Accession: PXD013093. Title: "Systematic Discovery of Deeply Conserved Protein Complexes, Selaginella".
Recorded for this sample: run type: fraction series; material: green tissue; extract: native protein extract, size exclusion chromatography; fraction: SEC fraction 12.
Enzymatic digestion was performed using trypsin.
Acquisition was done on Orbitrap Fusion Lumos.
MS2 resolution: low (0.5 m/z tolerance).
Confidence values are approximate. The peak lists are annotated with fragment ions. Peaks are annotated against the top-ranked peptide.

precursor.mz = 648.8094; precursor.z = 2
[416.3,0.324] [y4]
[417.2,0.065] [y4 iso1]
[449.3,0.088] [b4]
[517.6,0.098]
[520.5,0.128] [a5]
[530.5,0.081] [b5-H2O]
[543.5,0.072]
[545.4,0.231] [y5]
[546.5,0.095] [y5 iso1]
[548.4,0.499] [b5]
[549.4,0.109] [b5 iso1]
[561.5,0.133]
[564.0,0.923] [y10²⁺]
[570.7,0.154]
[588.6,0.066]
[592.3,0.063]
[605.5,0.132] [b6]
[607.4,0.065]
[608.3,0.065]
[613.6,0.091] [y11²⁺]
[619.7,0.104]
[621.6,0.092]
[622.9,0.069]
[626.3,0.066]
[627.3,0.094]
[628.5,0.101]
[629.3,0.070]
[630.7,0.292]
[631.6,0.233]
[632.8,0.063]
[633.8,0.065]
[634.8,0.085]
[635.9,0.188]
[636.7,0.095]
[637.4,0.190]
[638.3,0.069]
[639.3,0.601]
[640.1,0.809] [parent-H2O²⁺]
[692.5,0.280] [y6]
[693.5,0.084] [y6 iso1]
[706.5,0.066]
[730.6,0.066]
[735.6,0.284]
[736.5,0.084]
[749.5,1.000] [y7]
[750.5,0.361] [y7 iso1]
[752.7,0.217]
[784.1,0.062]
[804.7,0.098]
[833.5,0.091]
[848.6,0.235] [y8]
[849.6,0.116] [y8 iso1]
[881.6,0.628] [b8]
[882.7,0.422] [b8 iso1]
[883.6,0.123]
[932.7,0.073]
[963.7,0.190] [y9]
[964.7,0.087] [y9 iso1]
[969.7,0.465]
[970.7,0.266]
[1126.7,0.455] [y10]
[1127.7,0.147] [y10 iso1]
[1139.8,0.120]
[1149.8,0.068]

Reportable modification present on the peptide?
None.

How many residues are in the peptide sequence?
Peptide length = 12 residues.

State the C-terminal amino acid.
Lysine, written K.

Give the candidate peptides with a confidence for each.
#1 AVYDVGFEPDGK: 0.99